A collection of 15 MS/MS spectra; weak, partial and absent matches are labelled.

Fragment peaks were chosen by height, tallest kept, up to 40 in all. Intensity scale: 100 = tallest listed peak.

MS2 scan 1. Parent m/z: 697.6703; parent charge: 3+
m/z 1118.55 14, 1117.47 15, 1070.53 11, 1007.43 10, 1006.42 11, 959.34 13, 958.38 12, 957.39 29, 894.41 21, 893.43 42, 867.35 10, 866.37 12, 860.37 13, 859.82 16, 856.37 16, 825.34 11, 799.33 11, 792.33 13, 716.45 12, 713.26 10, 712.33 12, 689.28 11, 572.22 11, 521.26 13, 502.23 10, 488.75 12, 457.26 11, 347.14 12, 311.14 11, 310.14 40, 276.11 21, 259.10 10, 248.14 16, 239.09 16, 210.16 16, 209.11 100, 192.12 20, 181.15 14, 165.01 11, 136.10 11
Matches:
* AHTPSFVGSHITGYDNM(ox)LK [90%]
Matched intensity: 43%
Bonds covered: 7 of 18
Species: Trichodesmium erythraeum
Specificity: one end was not made by the enzyme
Matched peaks:
  209.11 b2
  310.14 b3
  957.39 y8
  856.37 y7
  181.15 a2
  521.26 y4
  958.38 y8+i
  712.33 a7
  866.37 b9-H2O
  136.10 imm(Y)
  1070.53 y9
  799.33 y6
  502.23 b10-H2O^2

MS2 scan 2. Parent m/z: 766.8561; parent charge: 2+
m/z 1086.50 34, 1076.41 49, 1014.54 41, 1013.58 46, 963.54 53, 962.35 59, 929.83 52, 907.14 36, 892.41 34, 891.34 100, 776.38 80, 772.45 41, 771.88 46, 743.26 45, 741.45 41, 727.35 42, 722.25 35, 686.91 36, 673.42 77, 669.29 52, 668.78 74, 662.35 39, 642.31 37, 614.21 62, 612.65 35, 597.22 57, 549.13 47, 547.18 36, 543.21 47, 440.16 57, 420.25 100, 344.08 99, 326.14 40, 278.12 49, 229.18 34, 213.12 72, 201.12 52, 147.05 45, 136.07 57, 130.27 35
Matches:
* MPDLNAN(deam)NIEAAMK [80%]
* MPDLNANN(deam)IEAAMK [20%]
Species: Trichodesmium erythraeum
Matched peaks (best match):
  420.25 y4
  891.34 y8
  344.08 b3
  776.38 y7
  962.35 y9
  201.12 a2
  278.12 y2
  1076.41 y10
  549.13 y5
  543.21 a5
  147.05 y1
  662.35 y6
  642.31 b6
  229.18 b2
  892.41 y8+i

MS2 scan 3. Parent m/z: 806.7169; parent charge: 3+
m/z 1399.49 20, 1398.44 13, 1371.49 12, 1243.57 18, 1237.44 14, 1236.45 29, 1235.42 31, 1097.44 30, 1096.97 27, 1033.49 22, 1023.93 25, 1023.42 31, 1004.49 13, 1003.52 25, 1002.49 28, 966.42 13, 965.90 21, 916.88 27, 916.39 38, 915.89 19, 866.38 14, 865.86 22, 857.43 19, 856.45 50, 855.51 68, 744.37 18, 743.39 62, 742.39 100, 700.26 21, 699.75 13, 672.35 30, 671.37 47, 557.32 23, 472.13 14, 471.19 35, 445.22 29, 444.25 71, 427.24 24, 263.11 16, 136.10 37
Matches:
* EPFDVTNQEGNYFLANLPATR + a sodium ion in place of a proton (+21.982 Da) (site open) [90%]
Species: Trichodesmium erythraeum
Matched peaks:
  742.39 y7
  444.25 y4
  855.51 y8
  743.39 y7+i
  671.37 y6
  916.39 y16^2
  136.10 imm(Y)
  471.19 b4-H2O
  1023.42 y18^2
  445.22 y4+i
  1002.49 y9
  1096.97 y19^2
  427.24 y4-NH3
  557.32 y5
  965.90 y17^2
  1399.49 b12-NH3
  472.13 b4-H2O+i
  699.75 b12-H2O^2
  1398.44 b12-H2O

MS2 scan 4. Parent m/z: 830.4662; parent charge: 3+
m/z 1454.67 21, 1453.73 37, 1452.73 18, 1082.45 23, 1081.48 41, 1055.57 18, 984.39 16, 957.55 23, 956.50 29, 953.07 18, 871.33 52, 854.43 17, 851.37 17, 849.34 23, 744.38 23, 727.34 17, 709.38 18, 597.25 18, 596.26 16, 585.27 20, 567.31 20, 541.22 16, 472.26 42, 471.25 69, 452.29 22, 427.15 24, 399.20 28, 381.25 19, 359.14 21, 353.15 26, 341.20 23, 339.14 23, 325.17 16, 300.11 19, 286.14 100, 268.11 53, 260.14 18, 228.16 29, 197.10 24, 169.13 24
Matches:
* DGIIWPVAIAPYHVVIC(cam)IPNIK isolated at M+1 [99%]
Matched intensity: 40%
Bonds covered: 10 of 21
Species: Trichodesmium erythraeum
Matched peaks:
  286.14 b3
  471.25 y4
  268.11 b3-H2O
  956.50 y8
  399.20 b4
  744.38 y6
  585.27 b5
  381.25 b4-H2O
  1452.73 y12
  260.14 y2
  1055.57 y9
  727.34 y6-NH3 or y12^2
  854.43 y15^2

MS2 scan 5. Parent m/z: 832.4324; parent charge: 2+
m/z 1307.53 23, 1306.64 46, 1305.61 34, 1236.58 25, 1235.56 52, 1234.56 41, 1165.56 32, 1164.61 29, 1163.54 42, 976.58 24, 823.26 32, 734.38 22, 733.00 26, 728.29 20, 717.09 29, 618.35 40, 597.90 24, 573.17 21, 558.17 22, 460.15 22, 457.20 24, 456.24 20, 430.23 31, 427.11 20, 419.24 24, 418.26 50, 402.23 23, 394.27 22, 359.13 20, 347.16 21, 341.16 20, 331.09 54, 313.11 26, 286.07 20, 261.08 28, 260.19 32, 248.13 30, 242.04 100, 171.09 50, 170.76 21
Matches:
* STAVAAGMELDSIAVTK [99%]
Matched intensity: 50%
Bonds covered: 9 of 16
Species: Trichodesmium erythraeum
Specificity: one end was not made by the enzyme
Matched peaks:
  242.04 b3-H2O
  171.09 b2-H2O
  418.26 y4
  1163.54 y11
  1234.56 y12
  618.35 y6
  1305.61 y13
  823.26 precursor-H2O^2
  260.19 b3
  430.23 b5
  248.13 y2
  1164.61 y11+i
  402.23 a5
  558.17 b7
  347.16 y3
  359.13 b4
  341.16 b4-H2O

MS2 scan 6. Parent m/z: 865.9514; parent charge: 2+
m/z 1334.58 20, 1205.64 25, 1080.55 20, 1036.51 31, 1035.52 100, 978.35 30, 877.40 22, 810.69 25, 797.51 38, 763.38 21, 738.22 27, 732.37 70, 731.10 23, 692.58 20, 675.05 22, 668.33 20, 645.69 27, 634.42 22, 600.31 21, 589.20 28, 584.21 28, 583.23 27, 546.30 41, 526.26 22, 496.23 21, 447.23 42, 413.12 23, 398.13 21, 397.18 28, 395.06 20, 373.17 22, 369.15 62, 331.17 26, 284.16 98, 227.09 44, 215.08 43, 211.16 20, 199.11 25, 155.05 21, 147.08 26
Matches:
* PEGIEGIGFVGEVSNVK [99%]
Matched intensity: 56%
Bonds covered: 11 of 16
Species: Trichodesmium erythraeum
Matched peaks:
  1035.52 y10
  284.16 b3
  732.37 y7
  369.15 a4
  227.09 b2
  447.23 y4
  546.30 y5
  1036.51 y10+i
  978.35 y9
  397.18 b4
  583.23 b6
  147.08 y1
  199.11 a2
  1205.64 y12
  526.26 b5
  668.33 a7
  1334.58 y13

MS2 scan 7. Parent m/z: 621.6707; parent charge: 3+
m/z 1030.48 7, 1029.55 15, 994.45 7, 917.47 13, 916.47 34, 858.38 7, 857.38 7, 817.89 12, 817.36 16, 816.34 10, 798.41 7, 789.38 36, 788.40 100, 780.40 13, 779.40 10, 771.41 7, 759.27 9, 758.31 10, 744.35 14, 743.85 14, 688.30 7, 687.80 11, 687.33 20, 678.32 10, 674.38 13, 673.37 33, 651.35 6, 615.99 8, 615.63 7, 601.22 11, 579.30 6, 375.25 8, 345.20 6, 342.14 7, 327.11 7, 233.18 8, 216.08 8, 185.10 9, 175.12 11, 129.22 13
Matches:
* QTFLESQLKN(deam)GQITVR [90%]
Matched intensity: 64%
Bonds covered: 9 of 15
Species: Trichodesmium erythraeum
Matched peaks:
  788.40 y7
  789.38 y7+i
  916.47 y8
  673.37 y6
  687.33 y12^2
  1029.55 y9
  744.35 y13^2
  674.38 y6+i
  917.47 y8+i
  817.89 y14^2
  601.22 b5-H2O
  175.12 y1
  816.34 b7-H2O
  678.32 a6 or y12-H2O^2
  375.25 y3
  1030.48 y9+i
  771.41 y7-NH3

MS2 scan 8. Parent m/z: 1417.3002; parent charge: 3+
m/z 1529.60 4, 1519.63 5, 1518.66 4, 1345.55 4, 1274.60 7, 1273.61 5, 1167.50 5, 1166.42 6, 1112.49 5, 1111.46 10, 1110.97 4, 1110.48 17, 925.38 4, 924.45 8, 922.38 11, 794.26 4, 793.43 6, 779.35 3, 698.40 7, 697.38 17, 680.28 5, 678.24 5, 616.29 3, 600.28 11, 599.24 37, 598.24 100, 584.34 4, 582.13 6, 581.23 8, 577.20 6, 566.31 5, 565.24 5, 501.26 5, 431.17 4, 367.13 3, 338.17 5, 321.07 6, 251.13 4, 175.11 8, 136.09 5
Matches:
* LHSNLLDEGSFEADIDSYIDSDEYSSAYGEN(deam)IVPYYR isolated at M+2 [45%]
* LHSNLLDEGSFEADIDSYIDSDEYSSAYGENIVPYYR isolated at M+3 [30%]
* LHSN(deam)LLDEGSFEADIDSYIDSDEYSSAYGENIVPYYR isolated at M+2 [15%]
Species: Trichodesmium erythraeum
Matched peaks (best match):
  598.24 y4
  599.24 y4+i
  697.38 y5
  922.38 b8 or b17^2
  581.23 y4-NH3
  175.11 y1
  698.40 y5+i
  1274.60 y10
  136.09 imm(Y)
  1519.63 y13
  680.28 y5-NH3
  501.26 y3
  565.24 b5
  678.24 b6
  251.13 b2
  1345.55 y11

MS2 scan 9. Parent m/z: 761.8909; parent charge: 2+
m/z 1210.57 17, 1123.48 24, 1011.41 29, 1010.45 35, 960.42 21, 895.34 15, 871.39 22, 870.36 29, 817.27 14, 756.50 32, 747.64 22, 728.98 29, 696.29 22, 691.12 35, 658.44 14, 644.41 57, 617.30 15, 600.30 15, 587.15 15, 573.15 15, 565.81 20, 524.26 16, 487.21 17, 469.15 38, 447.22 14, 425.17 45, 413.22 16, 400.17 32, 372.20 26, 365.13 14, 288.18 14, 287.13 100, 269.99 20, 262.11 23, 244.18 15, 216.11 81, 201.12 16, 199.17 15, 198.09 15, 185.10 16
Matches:
* SQALIDGAATAVYN(deam)K [98%]
Matched intensity: 53%
Bonds covered: 10 of 14
Species: Trichodesmium erythraeum
Matched peaks:
  287.13 b3
  216.11 b2
  425.17 y3
  1010.45 y10
  756.50 b8
  400.17 b4
  1011.41 y10+i
  372.20 a4
  1123.48 y11
  262.11 y2
  696.29 y6
  269.99 b3-NH3
  524.26 y4
  895.34 y9
  198.09 b2-H2O
  600.30 a6
  244.18 y2-H2O

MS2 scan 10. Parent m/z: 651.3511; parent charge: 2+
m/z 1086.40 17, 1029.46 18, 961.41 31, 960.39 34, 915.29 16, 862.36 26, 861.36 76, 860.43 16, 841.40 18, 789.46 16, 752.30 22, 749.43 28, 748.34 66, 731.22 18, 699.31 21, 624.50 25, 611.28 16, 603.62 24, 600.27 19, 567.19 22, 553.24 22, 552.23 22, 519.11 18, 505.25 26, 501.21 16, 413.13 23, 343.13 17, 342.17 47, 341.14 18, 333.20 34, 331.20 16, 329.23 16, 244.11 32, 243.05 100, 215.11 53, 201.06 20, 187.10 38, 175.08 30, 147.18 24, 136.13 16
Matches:
* LEVVLNEGN(deam)SVK [95%]
Matched intensity: 48%
Bonds covered: 7 of 11
Species: Trichodesmium erythraeum
Matched peaks:
  243.05 b2
  861.36 y8
  748.34 y7
  215.11 a2
  342.17 b3
  960.39 y9
  333.20 y3
  749.43 y7+i
  505.25 y5
  862.36 y8+i
  147.18 y1
  731.22 y7-NH3

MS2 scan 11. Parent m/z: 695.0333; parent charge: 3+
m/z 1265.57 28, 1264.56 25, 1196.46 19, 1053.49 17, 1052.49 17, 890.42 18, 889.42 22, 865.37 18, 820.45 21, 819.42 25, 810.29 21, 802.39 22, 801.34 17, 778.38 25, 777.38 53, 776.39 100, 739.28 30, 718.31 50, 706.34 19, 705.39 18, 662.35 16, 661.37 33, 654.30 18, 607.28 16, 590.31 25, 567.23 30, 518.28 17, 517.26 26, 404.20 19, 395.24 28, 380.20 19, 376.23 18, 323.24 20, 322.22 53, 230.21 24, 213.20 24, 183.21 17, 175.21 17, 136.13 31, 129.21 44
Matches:
* TKPIGPPQPDYIN(deam)GC(cam)ALLK [85%]
Matched intensity: 42%
Bonds covered: 6 of 18
Species: Trichodesmium erythraeum
Matched peaks:
  776.39 y7
  777.38 y7+i
  129.21 y1-H2O
  661.37 y6
  136.13 imm(Y)
  1264.56 y11
  819.42 b8
  230.21 b2
  802.39 b8-NH3
  889.42 y8
  654.30 b12^2
  1052.49 y9
  801.34 b8-H2O
  662.35 y6+i

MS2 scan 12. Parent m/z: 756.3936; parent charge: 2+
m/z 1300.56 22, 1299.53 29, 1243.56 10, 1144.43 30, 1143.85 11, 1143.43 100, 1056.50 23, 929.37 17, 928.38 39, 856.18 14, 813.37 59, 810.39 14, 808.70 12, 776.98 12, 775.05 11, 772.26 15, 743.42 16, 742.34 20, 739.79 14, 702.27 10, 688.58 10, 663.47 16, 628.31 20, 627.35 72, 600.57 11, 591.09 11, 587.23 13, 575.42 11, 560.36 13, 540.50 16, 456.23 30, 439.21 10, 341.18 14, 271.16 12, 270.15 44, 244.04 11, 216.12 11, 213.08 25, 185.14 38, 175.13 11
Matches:
* IVGVSQDAN(deam)GNPALR [90%]
* IVGVSQDANGN(deam)PALR [5%]
Matched intensity: 65%
Bonds covered: 8 of 14
Species: Trichodesmium erythraeum
Matched peaks (best match):
  1143.43 y11
  627.35 y6
  813.37 y8
  270.15 b3
  928.38 y9
  185.14 a2
  456.23 y4 or b5
  1299.53 y13
  213.08 b2
  1056.50 y10 or b11
  1300.56 y13+i
  742.34 y7
  628.31 y6+i
  929.37 y9+i
  341.18 a4 or y3-H2O
  175.13 y1
  439.21 y4-NH3 or b5-NH3

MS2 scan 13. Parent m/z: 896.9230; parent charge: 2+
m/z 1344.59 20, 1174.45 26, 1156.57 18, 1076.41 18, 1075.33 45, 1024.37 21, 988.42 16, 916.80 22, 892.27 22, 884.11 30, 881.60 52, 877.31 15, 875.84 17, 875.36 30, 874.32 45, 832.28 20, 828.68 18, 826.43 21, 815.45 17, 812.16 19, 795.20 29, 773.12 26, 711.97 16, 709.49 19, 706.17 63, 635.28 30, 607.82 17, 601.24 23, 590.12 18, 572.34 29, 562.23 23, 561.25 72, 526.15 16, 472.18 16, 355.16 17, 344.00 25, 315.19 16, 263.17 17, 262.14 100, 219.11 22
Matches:
* FVSDGIVSNPTDPSN(deam)SR [90%]
Matched intensity: 45%
Bonds covered: 7 of 16
Species: Trichodesmium erythraeum
Matched peaks:
  262.14 y2
  561.25 y5
  1075.33 y10
  874.32 y8
  875.36 y8+i
  635.28 y12-H2O^2
  1174.45 y11
  562.23 y5+i
  601.24 b6-H2O
  219.11 a2
  1344.59 y13
  1156.57 y11-H2O
  1076.41 y10+i
  988.42 y9

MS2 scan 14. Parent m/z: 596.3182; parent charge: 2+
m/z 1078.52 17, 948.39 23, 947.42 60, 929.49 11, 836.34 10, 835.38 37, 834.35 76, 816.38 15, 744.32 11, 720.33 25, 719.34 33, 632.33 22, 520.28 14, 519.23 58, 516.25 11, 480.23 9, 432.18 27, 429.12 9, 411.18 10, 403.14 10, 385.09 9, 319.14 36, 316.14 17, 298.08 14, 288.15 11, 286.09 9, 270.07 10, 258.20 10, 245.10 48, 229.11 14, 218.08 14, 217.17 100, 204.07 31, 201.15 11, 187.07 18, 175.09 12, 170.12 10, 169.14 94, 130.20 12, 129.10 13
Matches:
* LMIDSISLN(deam)GK [99%]
Matched intensity: 65%
Bonds covered: 9 of 10
Species: Trichodesmium erythraeum
Matched peaks:
  217.17 a2
  834.35 y8
  947.42 y9
  519.23 y5
  245.10 b2
  835.38 y8+i
  319.14 y3
  719.34 y7
  204.07 y2
  432.18 y4
  948.39 y9+i
  632.33 y6
  187.07 y2-NH3
  1078.52 y10
  816.38 y8-H2O
  520.28 y5+i
  129.10 y1-H2O
  929.49 y9-H2O

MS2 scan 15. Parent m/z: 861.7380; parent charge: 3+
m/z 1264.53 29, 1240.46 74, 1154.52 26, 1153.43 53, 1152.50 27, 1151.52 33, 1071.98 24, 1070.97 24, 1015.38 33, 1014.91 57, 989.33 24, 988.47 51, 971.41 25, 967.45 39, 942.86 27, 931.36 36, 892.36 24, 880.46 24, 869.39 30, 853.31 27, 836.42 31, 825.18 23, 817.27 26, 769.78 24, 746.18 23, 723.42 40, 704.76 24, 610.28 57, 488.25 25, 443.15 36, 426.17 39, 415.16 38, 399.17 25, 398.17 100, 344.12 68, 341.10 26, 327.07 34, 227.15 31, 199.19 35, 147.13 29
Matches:
* GGNDVISGFGGNDELYGN(deam)RGDDLLK [70%]
* GGNDVISGFGGNDELYGNR(cit)GDDLLK [15%]
Matched peaks (best match):
  344.12 b4
  1014.91 y19^2
  1153.43 b23-H2O^2
  988.47 y9
  426.17 b5-NH3
  443.15 b5
  931.36 y8
  327.07 b4-NH3
  1151.52 y10
  869.39 y16^2
  147.13 y1
  1264.53 y11
  942.86 y17^2
  1152.50 y10+i
  971.41 y9-NH3 or y18^2
  488.25 y4
  989.33 y9+i
  1070.97 y20^2

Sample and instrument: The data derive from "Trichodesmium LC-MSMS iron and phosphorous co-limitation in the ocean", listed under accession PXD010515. Origin (species): Trichodesmium erythraeum IMS101. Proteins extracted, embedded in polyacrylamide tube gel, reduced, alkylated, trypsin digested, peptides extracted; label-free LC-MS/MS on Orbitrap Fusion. Sample conditions: strain: IMS101. Proteins were cut into peptides with trypsin. Spectrometer: Orbitrap Fusion. Fragment tolerance: 0.5 m/z.